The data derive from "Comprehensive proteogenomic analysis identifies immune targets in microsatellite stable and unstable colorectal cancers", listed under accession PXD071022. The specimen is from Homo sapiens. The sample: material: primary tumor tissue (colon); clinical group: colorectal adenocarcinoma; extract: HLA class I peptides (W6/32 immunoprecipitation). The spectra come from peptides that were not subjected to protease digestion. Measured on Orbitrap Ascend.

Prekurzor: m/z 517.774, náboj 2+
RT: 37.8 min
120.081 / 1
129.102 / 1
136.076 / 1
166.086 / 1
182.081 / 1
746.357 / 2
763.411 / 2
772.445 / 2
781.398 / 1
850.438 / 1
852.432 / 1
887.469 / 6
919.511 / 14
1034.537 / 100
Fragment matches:
m/z 120.08: immonium F
m/z 166.09: y1+
m/z 763.41: y7+
m/z 781.40: b7-NH3+
m/z 852.43: b8-NH3+
m/z 919.51: y8+
m/z 1034.54: precursor+
Candidates:
#1 DRAIRGEAF (90%)
Formula: C44H71N15O14 | Calculated mass: 1033.5305 Da | Bond coverage: 3 of 8 | Protein match: Carnitine O-acetyltransferase (CRAT, P43155) | Organism: Homo sapiens | Measured neutral mass: 1033.533 Da